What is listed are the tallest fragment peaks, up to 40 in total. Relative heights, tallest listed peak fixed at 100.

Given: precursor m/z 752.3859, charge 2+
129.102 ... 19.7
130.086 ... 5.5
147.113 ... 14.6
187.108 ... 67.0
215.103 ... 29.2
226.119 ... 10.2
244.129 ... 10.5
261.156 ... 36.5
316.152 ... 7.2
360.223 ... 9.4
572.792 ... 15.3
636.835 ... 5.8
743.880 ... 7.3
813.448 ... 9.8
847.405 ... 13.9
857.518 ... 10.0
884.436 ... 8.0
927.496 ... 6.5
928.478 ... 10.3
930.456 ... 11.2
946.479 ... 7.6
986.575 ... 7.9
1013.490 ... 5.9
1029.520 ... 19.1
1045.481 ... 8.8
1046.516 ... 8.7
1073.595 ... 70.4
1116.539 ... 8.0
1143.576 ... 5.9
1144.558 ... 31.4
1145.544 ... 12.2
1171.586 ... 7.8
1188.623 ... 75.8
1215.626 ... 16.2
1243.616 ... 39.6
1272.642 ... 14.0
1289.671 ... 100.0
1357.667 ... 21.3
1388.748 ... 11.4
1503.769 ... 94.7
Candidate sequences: {"DVTN[+0.9840]SELREVVNK": "near certain"}
Chemical formula: C62H106N18O25
Monoisotopic mass: 1502.7577 Da
Precursor error: -0.3 ppm
Intensity explained: 82%
Bonds covered: 10 of 12
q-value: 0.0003
Protein: Small ribosomal subunit protein eS1 (Q95V35)
Protein positions: 178-190
Protein's organism: Spodoptera frugiperda
Observed mass: 1502.757 Da
Identified fragments: 147.113 is y1; 261.156 is y2; 360.223 is y3; 857.518 is y7; 986.575 is y8; 1073.595 is y9; 1188.623 is y10; 1289.671 is y11; 1388.748 is y12; 215.103 is b2; 316.152 is b3; 1045.481 is b9; 1144.558 is b10; 1243.616 is b11; 1357.667 is b12; 129.102 is y1-H2O; 130.086 is y1-NH3; 244.129 is y2-NH3; 1171.586 is y10-NH3; 1272.642 is y11-NH3; 187.108 is a2; 1215.626 is a11; 743.880 is precursor-NH3^2; 1503.769 is precursor

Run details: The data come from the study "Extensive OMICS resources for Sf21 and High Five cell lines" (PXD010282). Species in the dataset: Spodoptera frugiperda and Trichoplusia ni. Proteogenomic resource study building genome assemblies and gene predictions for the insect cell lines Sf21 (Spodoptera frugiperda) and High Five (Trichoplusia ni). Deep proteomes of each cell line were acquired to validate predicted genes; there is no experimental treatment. Sample details: strain: High Five; material: cells; extract: tryptic peptides, high pH reversed-phase prefractionated; method: MaxQuant Andromeda peak list, HCD FTMS. Protein cleavage by trypsin. These are deconvoluted peaks, so an ion of higher charge, the precursor included, can appear at its 1+ m/z.